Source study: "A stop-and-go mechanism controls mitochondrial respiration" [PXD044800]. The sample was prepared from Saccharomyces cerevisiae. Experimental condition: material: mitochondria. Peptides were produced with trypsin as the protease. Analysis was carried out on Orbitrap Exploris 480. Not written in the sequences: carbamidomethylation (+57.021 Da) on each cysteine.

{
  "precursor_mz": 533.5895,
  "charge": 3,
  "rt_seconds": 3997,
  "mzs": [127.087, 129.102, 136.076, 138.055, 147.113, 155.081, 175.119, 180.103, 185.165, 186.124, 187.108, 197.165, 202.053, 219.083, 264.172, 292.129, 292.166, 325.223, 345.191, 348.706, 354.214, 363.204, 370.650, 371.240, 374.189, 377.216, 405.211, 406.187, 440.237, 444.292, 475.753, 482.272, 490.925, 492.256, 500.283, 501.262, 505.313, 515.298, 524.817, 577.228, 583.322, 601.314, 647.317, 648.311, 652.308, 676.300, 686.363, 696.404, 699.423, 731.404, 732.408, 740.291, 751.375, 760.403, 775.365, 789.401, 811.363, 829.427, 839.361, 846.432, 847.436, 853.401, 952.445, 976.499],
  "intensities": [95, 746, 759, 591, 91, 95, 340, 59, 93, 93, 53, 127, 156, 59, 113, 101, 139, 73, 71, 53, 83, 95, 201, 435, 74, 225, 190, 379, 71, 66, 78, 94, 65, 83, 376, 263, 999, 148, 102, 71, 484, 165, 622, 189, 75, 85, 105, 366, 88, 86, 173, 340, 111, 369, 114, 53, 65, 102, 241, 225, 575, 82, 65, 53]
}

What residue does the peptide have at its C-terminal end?
R (arginine).

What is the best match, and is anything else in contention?
  YGKEM[Oxidation]DVLM[Oxidation]EPVR (confidence 0.99)

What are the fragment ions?
Imm-Y: 136.076
y1: 175.119
y3(2+): 186.124
y3-17: 354.214
b6(2+): 370.650
y3: 371.240
y4-18: 482.272
y4: 500.283
y5-64: 583.322
y5: 647.317
y6-64: 696.404
b6: 740.291
y6: 760.403
b7-64: 775.365
a7: 811.363
b7: 839.361
b8: 952.445

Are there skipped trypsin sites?
1 missed, following K3.